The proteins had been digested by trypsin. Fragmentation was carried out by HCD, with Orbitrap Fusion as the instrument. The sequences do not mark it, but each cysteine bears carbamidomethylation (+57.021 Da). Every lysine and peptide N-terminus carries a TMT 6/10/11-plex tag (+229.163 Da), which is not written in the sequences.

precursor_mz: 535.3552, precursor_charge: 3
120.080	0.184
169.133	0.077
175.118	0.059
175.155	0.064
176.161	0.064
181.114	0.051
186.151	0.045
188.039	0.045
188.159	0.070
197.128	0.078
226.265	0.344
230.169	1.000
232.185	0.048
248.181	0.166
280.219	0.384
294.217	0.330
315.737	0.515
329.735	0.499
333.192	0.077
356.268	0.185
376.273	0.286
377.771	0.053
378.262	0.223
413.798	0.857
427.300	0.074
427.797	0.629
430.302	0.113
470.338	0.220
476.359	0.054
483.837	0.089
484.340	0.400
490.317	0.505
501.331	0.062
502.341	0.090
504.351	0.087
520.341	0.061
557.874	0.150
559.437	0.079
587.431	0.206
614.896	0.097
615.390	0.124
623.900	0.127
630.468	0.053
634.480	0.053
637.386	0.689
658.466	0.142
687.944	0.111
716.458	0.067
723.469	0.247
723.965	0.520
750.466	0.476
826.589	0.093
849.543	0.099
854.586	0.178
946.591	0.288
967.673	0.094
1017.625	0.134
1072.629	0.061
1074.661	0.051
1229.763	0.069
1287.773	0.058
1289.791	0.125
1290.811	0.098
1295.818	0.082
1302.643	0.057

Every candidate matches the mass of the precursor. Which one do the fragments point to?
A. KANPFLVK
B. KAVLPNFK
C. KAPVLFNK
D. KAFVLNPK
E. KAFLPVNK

C fits best.

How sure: 99%
Peak annotations:
* 120.080 = imm F
* 169.133 = internal PV-CO
* 197.128 = internal PV
* 230.169 = intact tag
* 294.217 = b1++
* 329.735 = b2++
* 376.273 = y1
* 378.262 = b3++
* 427.797 = b4++
* 484.340 = b5++
* 490.317 = y2
* 557.874 = b6++
* 559.437 = a1
* 587.431 = b1
* 614.896 = b7++
* 630.468 = a2
* 637.386 = y3
* 658.466 = b2
* 750.466 = y4
* 826.589 = a4
* 849.543 = y5
* 854.586 = b4
* 946.591 = y6
* 967.673 = b5
* 1017.625 = y7